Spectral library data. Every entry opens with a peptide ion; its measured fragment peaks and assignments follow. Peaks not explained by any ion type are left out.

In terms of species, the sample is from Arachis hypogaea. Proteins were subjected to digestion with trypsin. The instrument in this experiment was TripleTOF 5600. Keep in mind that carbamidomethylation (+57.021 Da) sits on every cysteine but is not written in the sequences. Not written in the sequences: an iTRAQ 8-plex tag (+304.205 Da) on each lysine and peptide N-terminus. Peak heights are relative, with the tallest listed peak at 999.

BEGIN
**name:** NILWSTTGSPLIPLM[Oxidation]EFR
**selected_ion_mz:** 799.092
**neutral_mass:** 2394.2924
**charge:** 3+
m/e;abundance;annotation
159.0917;773;W immonium
175.1188;393;y1
322.1879;428;y2
419.2481;924;b1
504.3396;332;a2
532.3363;999;b2
645.4359;569;b3
647.3495;255;y5-CH4SO
803.5059;210;a4
831.4880;304;b4
918.5332;213;b5
921.5008;249;y7
1246.6665;411;b9-H2O
1264.6833;229;b9
END
Posterior probability: 0.99